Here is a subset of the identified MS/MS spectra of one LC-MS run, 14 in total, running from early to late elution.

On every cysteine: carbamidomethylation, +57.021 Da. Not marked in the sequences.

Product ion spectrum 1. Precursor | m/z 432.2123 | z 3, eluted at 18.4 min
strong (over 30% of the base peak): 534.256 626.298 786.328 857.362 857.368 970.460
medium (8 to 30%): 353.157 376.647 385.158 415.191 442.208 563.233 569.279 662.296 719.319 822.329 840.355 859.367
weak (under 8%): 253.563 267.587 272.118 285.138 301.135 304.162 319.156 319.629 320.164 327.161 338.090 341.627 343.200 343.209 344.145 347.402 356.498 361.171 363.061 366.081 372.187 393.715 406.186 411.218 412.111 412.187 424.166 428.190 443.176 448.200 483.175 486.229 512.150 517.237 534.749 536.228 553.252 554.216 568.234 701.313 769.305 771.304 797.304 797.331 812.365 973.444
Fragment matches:
ion	m/z
y4++	285.138
y2	304.162
y6-NH3++	385.158
y3-NH3	415.191
internal-PLAC	442.208
internal-CGHQ	483.175
y9++	534.256
y4	569.279
y5	626.298
y6-NH3	769.305
y6	786.328
y7-NH3	840.355
y7	857.368
y8	970.460
Peptide: AGVPLACGHQER [99%]

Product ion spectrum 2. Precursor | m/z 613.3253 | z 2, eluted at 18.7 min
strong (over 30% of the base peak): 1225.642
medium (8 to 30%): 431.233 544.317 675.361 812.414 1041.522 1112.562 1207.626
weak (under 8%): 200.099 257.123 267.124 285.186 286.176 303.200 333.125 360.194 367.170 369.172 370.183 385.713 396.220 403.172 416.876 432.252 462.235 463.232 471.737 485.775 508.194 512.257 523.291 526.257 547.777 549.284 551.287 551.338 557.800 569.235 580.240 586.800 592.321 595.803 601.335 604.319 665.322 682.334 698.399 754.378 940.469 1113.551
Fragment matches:
ion	m/z
internal-AQG	257.123
b3	286.176
y3	360.194
internal-TQH	367.170
b4-H2O	396.220
y4	431.233
y8-NH3++	462.235
y9-H2O++	512.257
y5	544.317
y10-H2O++	547.777
b5	551.287
prec-H2O++	604.319
y6	675.361
b6	682.334
y7	812.414
y8	940.469
y9	1041.522
y10	1112.562
prec	1225.642
Peptide: LATQHMIAQGR [99%]

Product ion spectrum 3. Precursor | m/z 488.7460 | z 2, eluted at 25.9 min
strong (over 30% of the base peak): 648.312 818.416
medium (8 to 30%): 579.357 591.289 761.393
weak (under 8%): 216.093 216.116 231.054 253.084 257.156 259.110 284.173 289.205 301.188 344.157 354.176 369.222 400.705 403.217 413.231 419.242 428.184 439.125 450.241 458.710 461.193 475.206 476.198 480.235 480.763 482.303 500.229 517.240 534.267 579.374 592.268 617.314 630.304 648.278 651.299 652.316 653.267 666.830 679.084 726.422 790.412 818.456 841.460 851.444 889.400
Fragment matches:
ion	m/z
y8-H2O++	400.705
y3	419.242
prec-NH3++	480.235
y4-NH3	517.240
y4	534.267
y5	591.289
y6-H2O	630.304
y6	648.312
y7	761.393
y8	818.416
Peptide: SAGLGGDMIR [99%]

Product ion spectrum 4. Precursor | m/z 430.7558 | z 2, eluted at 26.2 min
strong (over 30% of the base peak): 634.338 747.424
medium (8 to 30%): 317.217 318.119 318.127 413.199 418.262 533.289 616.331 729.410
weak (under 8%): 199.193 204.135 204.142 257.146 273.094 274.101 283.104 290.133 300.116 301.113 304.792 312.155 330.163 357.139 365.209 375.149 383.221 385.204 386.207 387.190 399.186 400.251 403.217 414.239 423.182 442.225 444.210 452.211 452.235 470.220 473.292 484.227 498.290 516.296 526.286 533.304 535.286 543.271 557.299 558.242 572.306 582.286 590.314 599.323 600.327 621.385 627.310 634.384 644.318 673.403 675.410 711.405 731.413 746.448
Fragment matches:
ion	m/z
y2	204.135
internal-TDT-H2O	300.116
internal-LTD-H2O	312.155
y3	317.217
internal-TDT	318.127
internal-LTD	330.163
y7-H2O++	365.209
y4-H2O	400.251
y4	418.262
b5-H2O	526.286
y5	533.289
y6-H2O	616.331
y6	634.338
y7-H2O	729.410
y7	747.424
Peptide: LLTDTLGK [99%]

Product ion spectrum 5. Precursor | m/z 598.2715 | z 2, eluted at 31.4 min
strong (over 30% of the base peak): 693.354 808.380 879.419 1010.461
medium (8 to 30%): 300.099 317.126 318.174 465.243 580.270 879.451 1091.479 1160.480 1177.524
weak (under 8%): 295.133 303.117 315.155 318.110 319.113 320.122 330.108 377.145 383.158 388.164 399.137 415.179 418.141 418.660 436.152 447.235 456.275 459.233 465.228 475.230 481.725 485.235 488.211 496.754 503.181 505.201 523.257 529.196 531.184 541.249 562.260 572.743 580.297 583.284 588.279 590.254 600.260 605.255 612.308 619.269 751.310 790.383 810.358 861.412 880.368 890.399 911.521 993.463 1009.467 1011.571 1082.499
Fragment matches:
ion	m/z
b3-NH3	300.099
b3	317.126
internal-MAD	318.110
y4	318.174
internal-DFG	320.122
internal-DFGG	377.145
b4	388.164
internal-ADLD	415.179
y5	465.243
y11++	541.249
y6-H2O	562.260
y6	580.270
y7	693.354
y8	808.380
y9-H2O	861.412
y9	879.419
y10	1010.461
Peptide: NAMADLDFGGGK [99%]

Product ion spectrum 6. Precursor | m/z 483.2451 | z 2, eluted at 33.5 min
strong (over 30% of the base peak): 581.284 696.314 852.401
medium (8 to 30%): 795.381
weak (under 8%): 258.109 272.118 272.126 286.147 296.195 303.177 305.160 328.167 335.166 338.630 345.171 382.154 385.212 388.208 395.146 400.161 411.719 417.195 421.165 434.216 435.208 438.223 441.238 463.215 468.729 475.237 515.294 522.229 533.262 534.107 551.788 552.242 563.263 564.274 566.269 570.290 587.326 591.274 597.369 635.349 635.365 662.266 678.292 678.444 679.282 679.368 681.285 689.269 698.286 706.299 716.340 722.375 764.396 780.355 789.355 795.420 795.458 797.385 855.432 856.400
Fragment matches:
ion	m/z
internal-GVD	272.126
y2	303.177
b4	385.212
y3-NH3	417.195
y3	434.216
y4	581.284
y5-NH3	679.282
y5	696.314
y6	795.381
y7	852.401
Peptide: LGVDFMQR [99%]

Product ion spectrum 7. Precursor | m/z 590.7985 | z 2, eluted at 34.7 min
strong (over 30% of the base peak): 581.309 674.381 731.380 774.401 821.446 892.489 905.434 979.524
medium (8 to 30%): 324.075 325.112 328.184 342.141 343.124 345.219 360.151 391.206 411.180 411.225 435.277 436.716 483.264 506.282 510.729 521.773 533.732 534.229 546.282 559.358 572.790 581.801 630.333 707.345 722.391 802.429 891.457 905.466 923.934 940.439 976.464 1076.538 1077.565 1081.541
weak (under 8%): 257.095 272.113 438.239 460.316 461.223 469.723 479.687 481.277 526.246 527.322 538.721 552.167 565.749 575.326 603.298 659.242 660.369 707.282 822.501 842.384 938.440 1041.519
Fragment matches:
ion	m/z
b4-H2O	342.141
b4-NH3	343.124
y3	345.219
b4	360.151
y7++	411.225
y8-NH3++	438.239
y5	559.358
prec-H2O++	581.801
y6	674.381
y7	821.446
y8	892.489
y9	979.524
Peptide: NSSAFDTLGLR [99%]

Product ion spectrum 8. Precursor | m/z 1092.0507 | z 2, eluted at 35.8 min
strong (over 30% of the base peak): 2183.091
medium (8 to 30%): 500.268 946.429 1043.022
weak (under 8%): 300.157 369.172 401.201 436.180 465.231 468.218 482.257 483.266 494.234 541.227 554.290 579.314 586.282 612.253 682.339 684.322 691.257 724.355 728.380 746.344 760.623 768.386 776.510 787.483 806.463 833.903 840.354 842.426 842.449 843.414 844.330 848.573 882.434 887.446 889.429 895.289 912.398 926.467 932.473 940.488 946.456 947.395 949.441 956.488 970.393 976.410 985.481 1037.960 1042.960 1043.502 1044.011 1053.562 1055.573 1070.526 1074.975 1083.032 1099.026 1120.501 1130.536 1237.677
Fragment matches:
ion	m/z
b4	401.201
b5-H2O	482.257
b5	500.268
b6-H2O	579.314
b8	768.386
y17-NH3++	833.903
y17++	842.426
b10	940.488
y9	946.429
y19++	956.488
b11	1053.562
prec-H2O++	1083.032
y11	1130.536
b13	1237.677
prec	2183.091
Peptide: SIAEVPNGATIAIPNDASTEGR [90%]

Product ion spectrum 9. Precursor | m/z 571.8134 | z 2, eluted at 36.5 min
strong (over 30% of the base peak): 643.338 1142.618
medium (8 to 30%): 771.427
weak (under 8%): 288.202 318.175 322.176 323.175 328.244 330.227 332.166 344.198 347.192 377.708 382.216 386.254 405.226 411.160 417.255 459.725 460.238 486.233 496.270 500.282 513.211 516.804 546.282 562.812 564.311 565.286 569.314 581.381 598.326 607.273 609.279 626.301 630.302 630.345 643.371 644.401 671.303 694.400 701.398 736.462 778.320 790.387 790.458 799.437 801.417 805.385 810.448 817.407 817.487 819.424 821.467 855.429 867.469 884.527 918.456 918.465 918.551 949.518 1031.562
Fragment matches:
ion	m/z
y2	288.202
y5++	322.176
a3	344.198
y6-NH3++	377.708
b4	500.282
y4	546.282
prec-H2O++	562.812
y5	643.338
y6	771.427
b7	855.429
y7	884.527
prec	1142.618
Peptide: (-17.03)-QFLKPEELR [95%]

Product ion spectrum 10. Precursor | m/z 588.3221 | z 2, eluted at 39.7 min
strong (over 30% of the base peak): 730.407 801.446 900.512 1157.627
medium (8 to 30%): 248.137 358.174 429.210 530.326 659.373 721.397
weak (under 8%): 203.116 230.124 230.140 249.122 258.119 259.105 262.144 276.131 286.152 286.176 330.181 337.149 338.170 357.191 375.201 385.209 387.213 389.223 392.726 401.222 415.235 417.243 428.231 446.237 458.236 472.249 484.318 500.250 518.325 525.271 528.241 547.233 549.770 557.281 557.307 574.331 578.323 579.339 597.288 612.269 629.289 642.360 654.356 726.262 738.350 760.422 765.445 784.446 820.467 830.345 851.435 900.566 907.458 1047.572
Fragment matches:
ion	m/z
a2	248.137
b2-H2O	258.119
b2-NH3	259.105
b2	276.131
y2-H2O	286.152
b3-H2O	357.191
b3-NH3	358.174
b3	375.201
y7++	401.222
y3	417.243
b4-H2O	428.231
b4-NH3	429.210
b4	446.237
b5-NH3	500.250
y4	530.326
b6-NH3	629.289
y5	659.373
y6	730.407
y7	801.446
y8	900.512
y9	1047.572
Peptide: QFVAAELIER [99%]

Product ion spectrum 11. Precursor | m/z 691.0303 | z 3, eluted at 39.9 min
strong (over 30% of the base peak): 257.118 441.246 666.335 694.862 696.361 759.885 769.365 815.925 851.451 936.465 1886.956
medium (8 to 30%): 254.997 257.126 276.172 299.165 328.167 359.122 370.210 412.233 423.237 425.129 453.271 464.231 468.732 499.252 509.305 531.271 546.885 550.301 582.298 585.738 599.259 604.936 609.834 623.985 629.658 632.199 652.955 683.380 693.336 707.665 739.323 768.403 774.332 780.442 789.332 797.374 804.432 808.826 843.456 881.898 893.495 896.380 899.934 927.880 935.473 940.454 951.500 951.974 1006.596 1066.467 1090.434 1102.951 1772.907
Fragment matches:
ion	m/z
internal-NAA	257.126
b4	370.210
y3	412.233
b5-H2O	423.237
b5	441.246
internal-LEPL	453.271
y9++	468.732
y18+++	629.658
b7-NH3	666.335
b7	683.380
y13++	694.862
y15++	815.925
y16++	851.451
b9	893.495
y18-NH3++	935.473
y9	936.465
b10	1006.596
y17	1772.907
y18	1886.956
Peptide: AINAALEPLLEPAPSDGHQK [90%]

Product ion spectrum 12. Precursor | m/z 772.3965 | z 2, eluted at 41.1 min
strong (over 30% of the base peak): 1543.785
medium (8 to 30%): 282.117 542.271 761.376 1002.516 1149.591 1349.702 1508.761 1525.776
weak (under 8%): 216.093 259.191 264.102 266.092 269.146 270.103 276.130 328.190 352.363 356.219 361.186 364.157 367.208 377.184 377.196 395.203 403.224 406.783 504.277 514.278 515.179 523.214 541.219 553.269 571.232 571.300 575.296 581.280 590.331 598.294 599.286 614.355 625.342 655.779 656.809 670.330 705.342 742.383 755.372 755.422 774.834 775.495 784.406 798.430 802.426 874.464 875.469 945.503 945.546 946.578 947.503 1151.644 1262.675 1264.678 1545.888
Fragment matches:
ion	m/z
b3	282.117
a4	367.208
b4-H2O	377.196
b4	395.203
y3	403.224
y4	504.277
a5	514.278
b5	542.271
a6	571.300
y10++	575.296
b6-H2O	581.280
b6	599.286
b7	670.330
y6	761.376
y7	874.464
y8	945.503
y9	1002.516
y10	1149.591
y11	1262.675
y12	1349.702
prec	1543.785
Peptide: GHSIFGAIEQTVER [99%]

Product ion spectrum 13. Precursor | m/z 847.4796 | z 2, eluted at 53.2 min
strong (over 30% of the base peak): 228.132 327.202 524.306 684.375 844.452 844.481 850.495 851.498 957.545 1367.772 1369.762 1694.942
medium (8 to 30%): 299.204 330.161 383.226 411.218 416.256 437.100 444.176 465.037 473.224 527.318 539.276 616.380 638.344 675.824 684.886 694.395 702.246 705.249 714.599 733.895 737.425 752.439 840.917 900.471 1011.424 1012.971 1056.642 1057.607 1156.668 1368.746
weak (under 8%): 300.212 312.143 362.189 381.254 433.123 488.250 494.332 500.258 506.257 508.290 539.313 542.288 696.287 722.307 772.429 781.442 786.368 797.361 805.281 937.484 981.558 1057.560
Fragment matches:
ion	m/z
b3	228.132
a4	299.204
b4	327.202
internal-PLTA	383.226
internal-VPDV	411.218
internal-PDVVI	524.306
b6	539.276
b7	638.344
y13++	684.375
b8	737.425
y8	844.452
b9	850.495
b9 M+1	851.498
y9	957.545
y13	1367.772
Peptide: GVAVPDVVIPMSPLTAK [90%]

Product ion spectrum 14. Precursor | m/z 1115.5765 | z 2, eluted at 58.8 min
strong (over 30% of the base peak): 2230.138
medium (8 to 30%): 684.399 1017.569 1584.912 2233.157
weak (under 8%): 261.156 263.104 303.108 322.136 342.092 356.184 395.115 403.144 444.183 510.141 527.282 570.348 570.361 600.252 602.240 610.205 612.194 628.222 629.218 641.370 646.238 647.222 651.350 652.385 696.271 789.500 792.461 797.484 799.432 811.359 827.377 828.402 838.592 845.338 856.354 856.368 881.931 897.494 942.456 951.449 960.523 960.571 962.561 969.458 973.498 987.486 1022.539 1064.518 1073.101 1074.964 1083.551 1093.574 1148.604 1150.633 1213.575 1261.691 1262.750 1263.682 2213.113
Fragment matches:
ion	m/z
y2	261.156
y5	570.361
b6-H2O	628.222
b6	646.238
y6	684.399
y7	797.484
b8	856.368
b9-H2O	951.449
b9	969.458
y9	1017.569
y18++	1022.539
b10-H2O	1064.518
y10	1148.604
b11	1213.575
y11	1261.691
y14	1584.912
prec	2230.138
Peptide: EGDQDTPIILMGYLNPVLNK [99%]

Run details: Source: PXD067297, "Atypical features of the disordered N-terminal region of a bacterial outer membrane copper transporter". Species of origin: Caulobacter vibrioides NA1000. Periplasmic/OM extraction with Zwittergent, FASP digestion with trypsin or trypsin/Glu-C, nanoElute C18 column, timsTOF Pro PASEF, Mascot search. The sample: strain: NA1000; medium: PYE. For digestion, trypsin was used. Acquired on timsTOF Pro.